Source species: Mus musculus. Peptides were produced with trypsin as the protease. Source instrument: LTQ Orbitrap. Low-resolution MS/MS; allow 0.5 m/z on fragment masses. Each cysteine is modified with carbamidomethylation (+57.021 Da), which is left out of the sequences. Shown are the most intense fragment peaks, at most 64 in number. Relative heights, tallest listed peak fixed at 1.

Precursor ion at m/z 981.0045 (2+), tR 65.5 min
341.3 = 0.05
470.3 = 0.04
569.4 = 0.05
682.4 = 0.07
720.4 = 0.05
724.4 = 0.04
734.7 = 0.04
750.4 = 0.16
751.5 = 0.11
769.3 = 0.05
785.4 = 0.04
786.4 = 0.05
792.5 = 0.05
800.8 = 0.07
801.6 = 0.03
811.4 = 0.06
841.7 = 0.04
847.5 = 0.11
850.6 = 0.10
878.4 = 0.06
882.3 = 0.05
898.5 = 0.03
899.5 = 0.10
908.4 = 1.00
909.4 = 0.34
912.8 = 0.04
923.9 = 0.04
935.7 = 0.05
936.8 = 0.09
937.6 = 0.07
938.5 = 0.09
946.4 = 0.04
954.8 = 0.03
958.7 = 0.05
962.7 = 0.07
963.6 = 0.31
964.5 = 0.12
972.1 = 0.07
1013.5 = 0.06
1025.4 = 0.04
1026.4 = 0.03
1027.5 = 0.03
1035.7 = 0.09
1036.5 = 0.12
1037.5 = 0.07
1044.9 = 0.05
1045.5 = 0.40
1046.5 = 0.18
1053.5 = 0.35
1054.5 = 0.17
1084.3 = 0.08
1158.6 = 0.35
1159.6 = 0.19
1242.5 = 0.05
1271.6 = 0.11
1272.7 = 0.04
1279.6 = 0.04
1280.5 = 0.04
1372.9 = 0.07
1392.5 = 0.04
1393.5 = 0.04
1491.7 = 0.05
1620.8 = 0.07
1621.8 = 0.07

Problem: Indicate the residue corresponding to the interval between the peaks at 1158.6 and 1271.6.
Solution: Difference 113.0, in line with leucine or isoleucine (L/I) (residue mass 113.1).

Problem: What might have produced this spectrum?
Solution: FNVNNTILHPEIVECR[Label:13C(6)] - confident

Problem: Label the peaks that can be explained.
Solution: y7 (908.4); y8 (1045.5); y9 (1158.6); b9 (1053.5); y7 13C (909.4); y9 13C (1159.6); y8 13C (1046.5); b9 13C (1054.5); b9-NH3 (1036.5); y10 (1271.6); b8-NH3 (899.5); y14²⁺ (850.6); y13²⁺ (800.8); y5 (682.4); b9-NH3 13C (1037.5); b14 (1620.8); b14 13C (1621.8); precursor-H2O²⁺ (972.1); y6 (811.4); b7-NH3 (786.4); b13 (1491.7); y10 13C (1272.7); y3 (470.3); b7-H2O (785.4); b11 (1279.6); y8-H2O (1027.5); b8-H2O (898.5)

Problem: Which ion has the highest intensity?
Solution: mz=908.4; ion=y7; description=the last 7 residues (PEIVECR), charge 1+

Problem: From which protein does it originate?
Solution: Xaa-Pro dipeptidase (Pepd, Q11136), residues 169 to 184.